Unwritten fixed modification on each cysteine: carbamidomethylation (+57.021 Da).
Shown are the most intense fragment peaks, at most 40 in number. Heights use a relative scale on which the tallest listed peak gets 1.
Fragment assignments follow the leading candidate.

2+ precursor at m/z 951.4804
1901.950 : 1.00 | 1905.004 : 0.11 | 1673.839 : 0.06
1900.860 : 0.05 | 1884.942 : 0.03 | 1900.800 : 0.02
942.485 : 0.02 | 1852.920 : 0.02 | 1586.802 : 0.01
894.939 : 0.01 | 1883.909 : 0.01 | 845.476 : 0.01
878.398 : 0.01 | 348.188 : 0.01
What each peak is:
348.188 → y4
845.476 → y8
1586.802 → y15
1673.839 → y16
894.939 → y17++
942.485 → prec-H2O++
1901.950 → prec
Assignment: IDSPISEEADRIIDGSGK - 0.90
Modified residues: none
Monoisotopic mass: 1900.9378 Da
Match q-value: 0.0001
Measured neutral mass: 1900.946 Da
Stretches of unproven order: P4-D10, R11-D14, G15-K18

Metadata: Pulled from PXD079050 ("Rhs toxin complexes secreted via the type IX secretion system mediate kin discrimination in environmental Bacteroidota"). The sample was prepared from Chryseobacterium nematophagum. Digest: trypsin. Run on timsTOF HT.